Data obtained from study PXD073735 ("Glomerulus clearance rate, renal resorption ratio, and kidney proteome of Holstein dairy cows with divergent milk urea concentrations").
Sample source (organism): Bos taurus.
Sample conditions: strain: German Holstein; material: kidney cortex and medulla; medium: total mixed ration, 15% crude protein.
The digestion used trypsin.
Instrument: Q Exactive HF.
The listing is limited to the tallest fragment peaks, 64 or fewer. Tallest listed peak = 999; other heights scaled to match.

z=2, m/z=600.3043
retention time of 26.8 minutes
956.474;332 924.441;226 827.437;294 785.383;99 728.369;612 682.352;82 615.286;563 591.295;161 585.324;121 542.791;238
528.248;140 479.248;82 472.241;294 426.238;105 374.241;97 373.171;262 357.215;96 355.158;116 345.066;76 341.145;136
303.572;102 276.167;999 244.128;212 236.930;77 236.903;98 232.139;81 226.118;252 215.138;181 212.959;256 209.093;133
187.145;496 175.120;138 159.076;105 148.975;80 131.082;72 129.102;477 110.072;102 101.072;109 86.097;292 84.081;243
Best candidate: DKEVISHDTR - 0.99
Modifications: none; Chemical formula: C49H82N16O19; Theoretical neutral mass: 1198.5942 Da; Share of listed intensity explained: 66%; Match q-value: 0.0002; Organism: Bos taurus; Observed mass: 1198.594 Da
Assigned peaks: y1 = 175.120 | y2 = 276.167 | y4 = 528.248 | y5 = 615.286 | y6 = 728.369 | y7 = 827.437 | y8 = 956.474 | y9^2+ = 542.791 | b2 = 244.128 | b3 = 373.171 | b4 = 472.241 | b5 = 585.324 | b8 = 924.441 | b2-H2O = 226.118 | b3-H2O = 355.158 | precursor-H2O^2+ = 591.295 | int. KEV = 357.215 | imm. K-NH3 = 84.081 | imm. L/I = 86.097 | imm. H = 110.072